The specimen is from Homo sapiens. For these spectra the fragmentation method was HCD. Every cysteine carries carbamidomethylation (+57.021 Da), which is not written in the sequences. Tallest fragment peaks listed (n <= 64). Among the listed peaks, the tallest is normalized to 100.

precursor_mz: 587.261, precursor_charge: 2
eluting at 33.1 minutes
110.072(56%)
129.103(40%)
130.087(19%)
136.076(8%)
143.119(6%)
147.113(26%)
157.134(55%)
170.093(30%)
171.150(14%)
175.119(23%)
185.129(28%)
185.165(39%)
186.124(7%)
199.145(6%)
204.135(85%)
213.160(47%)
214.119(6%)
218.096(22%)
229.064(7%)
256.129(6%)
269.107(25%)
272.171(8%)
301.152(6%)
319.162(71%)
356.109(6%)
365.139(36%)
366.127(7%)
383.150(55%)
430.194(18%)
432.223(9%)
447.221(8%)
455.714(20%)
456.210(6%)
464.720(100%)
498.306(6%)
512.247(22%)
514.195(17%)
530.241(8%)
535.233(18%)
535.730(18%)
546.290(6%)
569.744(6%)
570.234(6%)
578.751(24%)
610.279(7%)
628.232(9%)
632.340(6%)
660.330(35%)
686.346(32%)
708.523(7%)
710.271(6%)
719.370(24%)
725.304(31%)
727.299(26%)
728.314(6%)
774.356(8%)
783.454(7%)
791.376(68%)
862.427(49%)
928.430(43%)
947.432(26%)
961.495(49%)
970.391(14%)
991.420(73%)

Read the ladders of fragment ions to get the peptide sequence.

The uncharged mass of the precursor at m/z 587.261 (2+) is 1172.507 Da.

From the C-terminus, the y series, with water plus one proton (19.018) as its origin:
y1 147.113: +128.095 = K
y2 204.135: +57.022 = G
y3 319.162: +115.027 = possibly D
y4 447.221: +128.059 = Q
y5 546.290: +99.069 = V
y6 660.330: +114.040 = N
y7 791.376: +131.046 = M
y8 928.430: +137.054 = H
Remainder from the last y ion to MH+: 245.08 = possibly M + N

b fragments, read from the N-terminus, starting with one proton (1.007):
b 383.150: +382.143 = a gap, not read here
b 514.195: +131.045 = M
b 628.232: +114.037 = N
b 727.299: +99.067 = V
b 970.391: +243.092 = possibly D + Q, or E + N, or G + W
Spacing between the final b ion and MH+ minus water: 185.11 = possibly G + K

These steps get as far as [245.08]HMNVQ[115.027]GK, leaving the gaps open.

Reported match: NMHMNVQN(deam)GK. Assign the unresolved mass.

Gap 245.08 -> NM (245.083)
Gap 115.027 -> N(deam) (115.027)
The whole peptide comes to 1172.507 Da, against 1172.507 measured.

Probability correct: 0.99
Assignments: y8++ 464.720, y2 204.135, y3 319.162, y7 791.376, imm. H 110.072, b3 383.150, y8 928.430, y1-H2O 129.103, b3-H2O 365.139, y6 660.330, y1 147.113, b6 727.299, int(MH) 269.107, prec-NH3++ 578.751, a2 218.096, y1-NH3 130.087, y4-NH3 430.194, b4 514.195, b8 970.391, b5 628.232, y4 447.221, y7-NH3 774.356, y9++ 530.241, b2-NH3 229.064, b3-NH3 366.127, y2-H2O 186.124, int(NV) 214.119, y8-NH3++ 456.210, y3-H2O 301.152, b6-NH3 710.271, y5 546.290